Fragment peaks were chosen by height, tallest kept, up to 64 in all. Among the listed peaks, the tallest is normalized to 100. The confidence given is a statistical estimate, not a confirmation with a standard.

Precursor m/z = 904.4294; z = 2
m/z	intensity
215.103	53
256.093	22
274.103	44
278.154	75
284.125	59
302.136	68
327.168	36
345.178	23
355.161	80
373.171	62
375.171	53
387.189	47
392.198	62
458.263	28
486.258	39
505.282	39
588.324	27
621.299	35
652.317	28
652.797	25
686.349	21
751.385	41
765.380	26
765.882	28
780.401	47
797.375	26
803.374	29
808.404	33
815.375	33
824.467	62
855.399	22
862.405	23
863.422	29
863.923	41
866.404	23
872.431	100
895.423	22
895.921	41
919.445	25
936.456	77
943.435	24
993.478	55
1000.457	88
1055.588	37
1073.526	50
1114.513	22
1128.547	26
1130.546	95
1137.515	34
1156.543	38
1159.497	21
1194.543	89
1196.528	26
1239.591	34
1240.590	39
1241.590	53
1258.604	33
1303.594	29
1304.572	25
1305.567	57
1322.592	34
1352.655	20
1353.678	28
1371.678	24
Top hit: VDSALQGHGQYM[+15.9949]LNMK (0.99)
Elemental formula: C76H122N22O25S2
Calculated mass: 1806.8393 Da
Mass error: +2.7 ppm
Cleavages seen: 13 of 15
Order not shown by the fragments: V1-D2, M15-K16
Ions assigned: {"278.154": "y2 +MK", "392.198": "y3 +N", "505.282": "y4 +L", "652.317": "y5 +M[+15.9949]", "815.375": "y6 +Y", "943.435": "y7 +Q", "1000.457": "y8 +G", "1137.515": "y9 +H", "1194.543": "y10 +G", "1322.592": "y11 +Q", "797.375": "y14++ +SAL", "215.103": "b2 +VD", "302.136": "b3 +S", "373.171": "b4 +A", "486.258": "b5 +L", "808.404": "b8 +QGH", "993.478": "b10 +GQ", "1156.543": "b11 +Y", "1303.594": "b12 +M[+15.9949]", "375.171": "y3-NH3", "751.385": "y6-CH4SO", "1073.526": "y9-CH4SO", "1130.546": "y10-CH4SO", "1258.604": "y11-CH4SO", "1305.567": "y11-NH3", "765.380": "y14-CH4SO++", "284.125": "b3-H2O", "355.161": "b4-H2O", "1352.655": "b13-CH4SO", "345.178": "a4", "458.263": "a5", "780.401": "a8", "1128.547": "a11", "872.431": "parent-CH4SO++", "895.423": "parent-H2O++", "895.921": "parent-NH3++", "256.093": "int. DSA-H2O", "274.103": "int. DSA", "387.189": "int. DSAL", "765.882": "y14-CH4SO++ iso1"}

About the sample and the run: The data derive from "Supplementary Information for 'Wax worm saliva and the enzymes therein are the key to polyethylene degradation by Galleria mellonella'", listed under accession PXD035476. Species: Galleria mellonella. Sample details: material: saliva; time: larva; medium: beeswax. Proteolytic enzyme: trypsin. Run on Q Exactive HF.